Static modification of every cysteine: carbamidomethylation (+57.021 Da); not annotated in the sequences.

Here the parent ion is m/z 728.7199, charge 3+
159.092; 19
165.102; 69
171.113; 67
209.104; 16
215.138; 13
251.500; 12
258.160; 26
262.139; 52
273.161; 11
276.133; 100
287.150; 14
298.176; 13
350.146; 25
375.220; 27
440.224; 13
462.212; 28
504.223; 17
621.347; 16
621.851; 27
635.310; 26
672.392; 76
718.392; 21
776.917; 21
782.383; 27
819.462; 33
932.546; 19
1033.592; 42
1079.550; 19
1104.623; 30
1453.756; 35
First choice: AVFQWVPDHATLFPSLIDK
Reliability: 0.99
Lower-ranked matches: none found
Molecular formula: C105H154N24O27
Monoisotopic mass: 2183.1415 Da
Precursor mass error: -1.7 ppm
Explained intensity: 74%
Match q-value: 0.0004
Source protein: Trans-aconitate methyltransferase (tam, Q1LH92)
Organism: Cupriavidus metallidurans
Observed mass: 2183.138 Da
Specificity: one end was not made by the enzyme
Fragment ions: y2 262.139 | y3 375.220 | y6 672.392 | y7 819.462 | y8 932.546 | y9 1033.592 | y10 1104.623 | y11²⁺ 621.347 | y13 1453.756 | y14²⁺ 776.917 | b2 171.113 | y13-H2O²⁺ 718.392 | HA internal 209.104 | TL internal 215.138 | FQ internal 276.133 | PSL internal 298.176 | PDH internal 350.146 | FQW internal 462.212 | PDHATL internal 635.310 | Imm-W 159.092

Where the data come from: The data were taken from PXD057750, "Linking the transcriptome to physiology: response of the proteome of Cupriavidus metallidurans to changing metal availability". Source species: Cupriavidus metallidurans CH34. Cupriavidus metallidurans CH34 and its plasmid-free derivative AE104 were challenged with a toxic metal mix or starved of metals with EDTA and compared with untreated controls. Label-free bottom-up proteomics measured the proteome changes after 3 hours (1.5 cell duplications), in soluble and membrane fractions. Recorded for this sample: medium: Tris-buffered mineral salt medium with sodium gluconate. Enzymatic digestion was performed using trypsin. The mass spectrometer used was Orbitrap Exploris 480, with HCD as the fragmentation method.